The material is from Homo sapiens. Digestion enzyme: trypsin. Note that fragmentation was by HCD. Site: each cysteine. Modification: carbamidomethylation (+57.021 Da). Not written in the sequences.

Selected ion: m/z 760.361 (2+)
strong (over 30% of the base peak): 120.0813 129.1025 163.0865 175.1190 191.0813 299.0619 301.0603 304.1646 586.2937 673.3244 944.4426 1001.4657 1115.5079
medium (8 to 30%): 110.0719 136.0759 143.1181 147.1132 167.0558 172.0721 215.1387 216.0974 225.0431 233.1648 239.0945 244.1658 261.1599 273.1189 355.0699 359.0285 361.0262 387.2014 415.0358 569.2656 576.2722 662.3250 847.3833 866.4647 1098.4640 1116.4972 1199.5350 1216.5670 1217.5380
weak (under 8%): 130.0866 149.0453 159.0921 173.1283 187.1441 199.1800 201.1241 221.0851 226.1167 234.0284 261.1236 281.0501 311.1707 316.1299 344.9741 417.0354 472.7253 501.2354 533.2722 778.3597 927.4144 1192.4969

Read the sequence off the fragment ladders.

The neutral mass is 1518.707 Da for the 2+ precursor at m/z 760.361.

y ions, from the C-terminus, starting at water plus a proton (19.018):
y1 175.1190: +156.1012 = R
y? 586.2937: +411.1747 = residues not identified by this step
y? 944.4426: +358.1489 = residues not identified by this step
y? 1001.4657: +57.0231 = G
y? 1115.5079: +114.0422 = N
Last y ion to whole peptide (MH+): 404.21 = residues not identified by this step

The b series is read from the N-terminus and starts from a proton (1.007):
b1 191.0813: +190.0740 = F with the terminal +43.01
b2 304.1646: +113.0833 = L/I
b? 576.2722: +272.1076 = residues not identified by this step
b? 673.3244: +97.0522 = P
b? 1216.5670: +543.2426 = residues not identified by this step
What remains between the final b ion and the whole peptide (MH+, less water)? 285.14 = a gap consistent with E + R, or V + W

Between the cleavages of b 304.1646 and y 1115.5079, by the precursor mass: 101.05 = T
Between the cleavages of b 673.3244 and y 586.2937, by the precursor mass: 261.10 = a gap consistent with F + N
Between the cleavages of b 1216.5670 and y 586.2937, by the precursor mass: 282.14 = residues not identified by this step
Between the cleavages of b 1216.5670 and y 175.1190, by the precursor mass: 129.04 = E

Together the steps give (+43.01)-FLTNGP[261.10][282.14]ER, with each open stretch written as its mass. Any L could be I.

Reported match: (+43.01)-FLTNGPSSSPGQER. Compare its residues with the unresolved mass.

261.10: SSS, 261.096 by calculation
282.14: PGQ, 282.133 by calculation
Its calculated mass is 1518.706 Da, and the precursor gives 1518.707.

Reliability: firm, 99%
Interpreted peaks: imm F 120.08, a(1) 163.09, int. NG 172.07, y(1) 175.12, int. LT-CO 187.14, b(1) 191.08, int. LT 215.14, int. TN 216.10, int. TNG 273.12, b(2) 304.16, b(3)-H2O 387.20, y(9)++ 472.73, y(10)++ 501.24, y(5)-NH3 569.27, b(5) 576.27, y(5) 586.29, b(6) 673.32, y(9)-NH3 927.41, y(9) 944.44, y(10) 1001.47, y(11) 1115.51, b(12)-NH3 1199.54, b(12) 1216.57